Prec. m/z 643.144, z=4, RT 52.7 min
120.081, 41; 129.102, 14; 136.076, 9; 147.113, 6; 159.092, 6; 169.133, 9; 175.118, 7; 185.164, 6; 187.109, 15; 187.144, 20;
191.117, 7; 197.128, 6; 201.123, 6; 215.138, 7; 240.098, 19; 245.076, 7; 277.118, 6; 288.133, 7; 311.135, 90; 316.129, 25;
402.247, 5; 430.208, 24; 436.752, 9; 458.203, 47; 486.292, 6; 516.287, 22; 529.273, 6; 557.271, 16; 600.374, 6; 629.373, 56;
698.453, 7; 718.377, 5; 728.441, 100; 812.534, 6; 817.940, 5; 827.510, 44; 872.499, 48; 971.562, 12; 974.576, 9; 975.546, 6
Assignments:
- 129.102: y1-H2O
- 147.113: y1
- 187.144: a2
- 197.128: b2-H2O
- 215.138: b2
- 600.374: y5
- 812.534: y7
Proposed peptides: {"TLPVAVVEVVKPESPVLVIVEKPK": "60%"}

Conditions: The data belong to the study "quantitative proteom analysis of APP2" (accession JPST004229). organism=Arabidopsis thaliana. The study examines how Rubisco large subunit (RbcL) in Arabidopsis is processed at its N-terminus by chloroplast aminopeptidases (MetAP1C, AMPP2) and the acetyltransferase GNAT7. It asks how disrupting this pathway affects Rubisco assembly, stimulation and stability. This dataset is a quantitative proteome analysis related to AMPP2. Cleavage enzyme: trypsin. These are HCD spectra acquired on Orbitrap Exploris 480.